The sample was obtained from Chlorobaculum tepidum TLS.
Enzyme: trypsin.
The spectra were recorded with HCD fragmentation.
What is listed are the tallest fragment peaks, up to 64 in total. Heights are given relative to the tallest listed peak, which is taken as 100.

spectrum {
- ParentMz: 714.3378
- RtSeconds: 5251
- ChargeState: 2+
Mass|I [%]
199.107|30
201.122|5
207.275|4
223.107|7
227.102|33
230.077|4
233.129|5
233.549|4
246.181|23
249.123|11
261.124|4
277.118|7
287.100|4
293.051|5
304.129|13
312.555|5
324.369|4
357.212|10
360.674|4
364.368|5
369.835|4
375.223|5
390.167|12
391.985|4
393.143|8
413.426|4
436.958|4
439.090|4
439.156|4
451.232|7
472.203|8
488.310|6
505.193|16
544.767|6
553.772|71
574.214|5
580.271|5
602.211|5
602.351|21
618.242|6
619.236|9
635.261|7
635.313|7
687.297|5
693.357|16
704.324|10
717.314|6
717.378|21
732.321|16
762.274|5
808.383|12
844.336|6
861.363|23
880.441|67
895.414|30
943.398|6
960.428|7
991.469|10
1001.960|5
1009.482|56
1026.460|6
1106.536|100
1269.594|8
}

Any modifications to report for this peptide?
No modification to report.

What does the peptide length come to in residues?
The peptide has 12 residues.

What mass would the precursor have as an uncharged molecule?
Taking the proton mass 1.00728 off the m/z and then multiplying by 2 gives 1426.661 Da.

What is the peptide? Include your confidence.
ASYPEYDNLEVK (confidence 0.99)

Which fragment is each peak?
1106.54 [y9+] | 553.77 [y9++] | 880.44 [y7+] | 1009.48 [y8+] | 227.10 [int. PE] | 199.11 [int. PE-CO] | 246.18 [y2+] | 602.35 [y5+] | 717.38 [y6+] | 732.32 [int. PEYDNL] | 505.19 [int. PEYD] | 304.13 [b3-H2O+] | 390.17 [int. YPE] | 991.47 [y8-H2O+] | 357.21 [y3-H2O+] | 619.24 [int. PEYDN] | 1269.59 [y10+] | 472.20 [int. DNLE] | 393.14 [int. YDN] | 544.77 [y9-H2O++] | 488.31 [y4+] | 233.13 [int. YP-CO] | 375.22 [y3+] | 230.08 [int. DN] | 261.12 [int. YP]
Probable second peptide in the scan: GNDNMSDLEFER (2+, m/z 713.80): 287.10 [b3+] | 451.23 [y3+] | 580.27 [y4+] | 693.36 [y5+] | 808.38 [y6+] | 895.41 [y7+] | 1026.46 [y8+]